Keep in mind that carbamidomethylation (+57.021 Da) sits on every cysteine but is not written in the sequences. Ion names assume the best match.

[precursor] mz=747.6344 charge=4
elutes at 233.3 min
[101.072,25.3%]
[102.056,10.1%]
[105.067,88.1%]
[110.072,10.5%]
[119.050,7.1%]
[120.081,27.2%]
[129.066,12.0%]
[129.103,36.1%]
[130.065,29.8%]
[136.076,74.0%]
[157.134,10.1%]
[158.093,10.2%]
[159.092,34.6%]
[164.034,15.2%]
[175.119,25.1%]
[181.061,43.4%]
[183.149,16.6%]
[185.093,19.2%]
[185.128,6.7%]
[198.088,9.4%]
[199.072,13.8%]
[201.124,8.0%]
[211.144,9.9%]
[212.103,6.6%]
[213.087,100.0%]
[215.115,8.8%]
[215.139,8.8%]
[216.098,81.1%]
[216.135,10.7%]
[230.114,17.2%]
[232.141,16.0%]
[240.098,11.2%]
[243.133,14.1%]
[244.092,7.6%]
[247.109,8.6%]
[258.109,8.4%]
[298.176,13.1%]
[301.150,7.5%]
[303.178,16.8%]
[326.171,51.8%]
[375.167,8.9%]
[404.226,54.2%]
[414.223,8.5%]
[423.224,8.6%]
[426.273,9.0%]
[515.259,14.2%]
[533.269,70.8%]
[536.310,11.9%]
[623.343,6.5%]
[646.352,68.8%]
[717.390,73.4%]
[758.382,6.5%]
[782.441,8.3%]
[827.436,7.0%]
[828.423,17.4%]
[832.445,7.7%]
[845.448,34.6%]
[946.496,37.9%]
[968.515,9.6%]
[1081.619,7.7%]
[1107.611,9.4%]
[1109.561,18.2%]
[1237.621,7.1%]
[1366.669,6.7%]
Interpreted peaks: imm. Q at 101.07 | imm. E at 102.06 | internal AG at 129.07 | imm. Y at 136.08 | internal AI-CO at 157.13 | y1-NH3 at 158.09 | imm. W at 159.09 | y1 at 175.12 | internal LP-CO at 183.15 | internal PD-CO at 185.09 | internal AI at 185.13 | b2-H2O at 198.09 | b2-NH3 at 199.07 | internal IS at 201.12 | internal LP at 211.14 | internal TQ-H2O at 212.10 | internal PD at 213.09 | y2-NH3 at 215.12 | internal LE-CO at 215.14 | b2 at 216.10 | internal SK at 216.14 | internal TQ at 230.11 | y2 at 232.14 | internal EQ-H2O at 240.10 | internal LE at 243.13 | internal DQ at 244.09 | internal EQ at 258.11 | internal PIS at 298.18 | internal TQA at 301.15 | y3 at 303.18 | internal PDL at 326.17 | y4 at 404.23 | y8-H2O²⁺ at 414.22 | y8²⁺ at 423.22 | internal PISK at 426.27 | y5-H2O at 515.26 | y5 at 533.27 | internal PDLPI at 536.31 | internal PDLPIS at 623.34 | y6 at 646.35 | y7 at 717.39 | y8-H2O at 827.44 | y8-NH3 at 828.42 | y8 at 845.45 | y9 at 946.50 | y10 at 1109.56 | y11 at 1237.62 | y12 at 1366.67
Rank 1: SQPDLPISKIDQWLEQYTQAIETAGR
Match probability: 99%
Theoretical neutral mass: 2986.5036 Da
Taxon: Homo sapiens
Observed mass: 2986.508 Da

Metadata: The sample under study is from Homo sapiens. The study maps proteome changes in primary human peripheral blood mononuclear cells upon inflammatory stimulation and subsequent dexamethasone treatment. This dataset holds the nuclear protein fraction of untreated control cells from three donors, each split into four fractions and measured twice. Sample conditions: material: peripheral blood mononuclear cells; treatment: untreated control; extract: nuclear proteins; method: Q Exactive LC-MS/MS. Peptides were generated by digestion with trypsin. Method used for fragmentation: HCD.